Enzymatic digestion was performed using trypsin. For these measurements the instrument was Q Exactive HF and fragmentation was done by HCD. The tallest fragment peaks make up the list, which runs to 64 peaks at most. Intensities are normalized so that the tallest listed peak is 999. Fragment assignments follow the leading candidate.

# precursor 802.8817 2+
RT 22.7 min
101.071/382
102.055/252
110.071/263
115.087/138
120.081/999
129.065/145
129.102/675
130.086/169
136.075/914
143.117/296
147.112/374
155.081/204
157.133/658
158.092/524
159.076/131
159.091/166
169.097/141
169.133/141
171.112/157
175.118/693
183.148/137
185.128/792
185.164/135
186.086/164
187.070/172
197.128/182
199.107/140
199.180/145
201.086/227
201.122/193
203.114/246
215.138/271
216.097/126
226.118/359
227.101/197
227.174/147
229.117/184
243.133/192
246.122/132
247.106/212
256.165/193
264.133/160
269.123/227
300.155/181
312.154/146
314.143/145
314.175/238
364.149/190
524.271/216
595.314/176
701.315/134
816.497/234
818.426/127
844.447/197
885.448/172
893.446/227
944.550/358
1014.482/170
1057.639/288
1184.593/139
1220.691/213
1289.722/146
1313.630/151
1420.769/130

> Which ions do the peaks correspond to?
101.07: a1, 102.06: E immonium, 136.08: Y immonium, 158.09: y1-NH3, 175.12: y1, 264.13: a2, 300.16: internal EGL, 364.15: internal YEA, 701.32: y5, 885.45: y7, 1014.48: y8, 1184.59: y10, 1313.63: y11

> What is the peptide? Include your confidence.
QYEGLEALYEAYR
Certainty: 0.99
Probably mixed in: AIAEYLQSNITLLR [z=2] - 185.13: b2, 256.17: b3, 944.55: y8, 1220.69: y10, 1420.77: y12